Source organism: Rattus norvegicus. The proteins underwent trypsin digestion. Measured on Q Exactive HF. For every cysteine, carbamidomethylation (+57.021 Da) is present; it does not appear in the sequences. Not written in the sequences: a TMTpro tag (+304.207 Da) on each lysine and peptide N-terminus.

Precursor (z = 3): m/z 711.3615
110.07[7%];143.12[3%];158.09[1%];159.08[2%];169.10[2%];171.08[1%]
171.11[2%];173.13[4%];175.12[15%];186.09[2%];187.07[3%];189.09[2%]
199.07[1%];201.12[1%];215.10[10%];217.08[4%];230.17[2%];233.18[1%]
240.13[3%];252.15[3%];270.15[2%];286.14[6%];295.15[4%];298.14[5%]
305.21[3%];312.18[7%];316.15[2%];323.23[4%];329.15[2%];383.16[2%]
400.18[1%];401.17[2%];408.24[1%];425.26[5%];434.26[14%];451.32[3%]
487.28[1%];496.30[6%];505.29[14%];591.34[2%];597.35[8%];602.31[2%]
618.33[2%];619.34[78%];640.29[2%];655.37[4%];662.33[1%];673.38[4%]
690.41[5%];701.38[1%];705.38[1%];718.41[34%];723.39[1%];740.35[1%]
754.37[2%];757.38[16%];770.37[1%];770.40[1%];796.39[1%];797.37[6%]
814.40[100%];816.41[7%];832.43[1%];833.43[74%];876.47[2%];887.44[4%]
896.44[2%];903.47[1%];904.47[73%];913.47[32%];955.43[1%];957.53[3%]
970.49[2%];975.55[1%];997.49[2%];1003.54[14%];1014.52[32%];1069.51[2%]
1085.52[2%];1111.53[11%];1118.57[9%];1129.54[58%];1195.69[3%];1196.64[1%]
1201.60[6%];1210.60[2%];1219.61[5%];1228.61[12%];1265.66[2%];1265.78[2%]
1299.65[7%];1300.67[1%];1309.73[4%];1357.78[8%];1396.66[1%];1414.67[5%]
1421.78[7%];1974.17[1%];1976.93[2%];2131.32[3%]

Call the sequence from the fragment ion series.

The precursor is at m/z 711.3615, its charge is 3+, and its neutral mass is 2131.063 Da.

From the C-terminus, the y series, with water plus one proton (19.018) as its origin:
y1 175.12: +156.10 = R
y2 312.18: +137.06 = H
y3 425.26: +113.08 = L/I
y4 496.30: +71.04 = A
y5 597.35: +101.05 = T
y6 757.38: +160.03 = C(+57.02)
y7 814.40: +57.02 = G
y8 913.47: +99.07 = V
y9 1014.52: +101.05 = T
y10 1129.54: +115.02 = D
y11 1228.61: +99.07 = V
y12 1299.65: +71.04 = A
y13 1414.67: +115.02 = D
From the last y ion to the intact peptide (MH+): 717.40 = a stretch that the mass alone does not identify

We read the b series from the N-terminus, starting from a proton (1.007):
b1 434.26: +433.25 = E with the terminal +304.21
b2 505.29: +71.03 = A
b3 619.34: +114.05 = N
b4 718.41: +99.07 = V
b5 833.43: +115.02 = D
b6 904.47: +71.04 = A
b7 1003.54: +99.07 = V
b8 1118.57: +115.03 = D
b9 1219.61: +101.04 = T

The matched peptide reads EANVDAVDTVGCTALHR and has a calculated mass of 2131.065 Da. Telling L from I takes more than these masses.

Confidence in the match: 99%
Fragment annotation: 175.12 -> y1, 312.18 -> y2, 425.26 -> y3, 496.30 -> y4, 597.35 -> y5, 757.38 -> y6, 814.40 -> y7, 913.47 -> y8, 1014.52 -> y9, 1129.54 -> y10, 1228.61 -> y11, 1299.65 -> y12, 1414.67 -> y13, 434.26 -> b1, 505.29 -> b2, 619.34 -> b3, 718.41 -> b4, 833.43 -> b5, 904.47 -> b6, 1003.54 -> b7, 1118.57 -> b8, 1219.61 -> b9, 158.09 -> y1-NH3, 295.15 -> y2-NH3, 408.24 -> y3-NH3, 740.35 -> y6-NH3, 796.39 -> y7-H2O, 797.37 -> y7-NH3, 896.44 -> y8-NH3, 997.49 -> y9-NH3, 1111.53 -> y10-H2O, 1210.60 -> y11-H2O, 1396.66 -> y13-H2O, 487.28 -> b2-H2O, 602.31 -> b3-NH3, 701.38 -> b4-NH3, 816.41 -> b5-NH3, 887.44 -> b6-NH3, 1201.60 -> b9-H2O, 1300.67 -> b10-H2O, 591.34 -> a3, 690.41 -> a4, 876.47 -> a6, 975.55 -> a7, 143.12 -> int(AV-CO), 159.08 -> int(DA-CO), 171.11 -> int(AV), 173.13 -> int(TV-CO), 186.09 -> int(AN), 187.07 -> int(DA), 189.09 -> int(DT-CO), 199.07 -> int(DT-H2O), 201.12 -> int(TV), 215.10 -> int(VD), 217.08 -> int(DT), 286.14 -> int(VDA), 298.14 -> int(VDT-H2O), 316.15 -> int(VDT), 329.15 -> int(NVD), 400.18 -> int(ANVD), 401.17 -> int(DAVD), 110.07 -> imm(H), 305.21 -> tag ion